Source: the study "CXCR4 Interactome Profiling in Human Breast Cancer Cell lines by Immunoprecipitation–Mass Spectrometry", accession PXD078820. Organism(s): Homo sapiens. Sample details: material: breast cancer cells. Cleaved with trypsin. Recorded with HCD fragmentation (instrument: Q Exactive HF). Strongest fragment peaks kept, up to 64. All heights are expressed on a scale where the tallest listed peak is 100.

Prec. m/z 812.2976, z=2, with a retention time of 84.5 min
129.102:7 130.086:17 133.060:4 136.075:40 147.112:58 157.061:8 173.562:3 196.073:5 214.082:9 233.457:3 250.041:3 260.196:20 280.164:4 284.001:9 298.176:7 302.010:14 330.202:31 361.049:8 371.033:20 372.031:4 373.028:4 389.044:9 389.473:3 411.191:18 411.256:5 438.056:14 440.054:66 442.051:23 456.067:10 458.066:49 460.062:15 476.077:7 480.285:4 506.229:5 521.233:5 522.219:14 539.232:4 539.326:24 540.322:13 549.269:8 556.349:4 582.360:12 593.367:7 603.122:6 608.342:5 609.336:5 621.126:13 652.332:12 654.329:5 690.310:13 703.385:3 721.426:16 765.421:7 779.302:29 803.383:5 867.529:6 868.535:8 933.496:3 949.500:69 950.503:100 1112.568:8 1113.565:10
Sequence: none found
Neutral mass: 1622.581 Da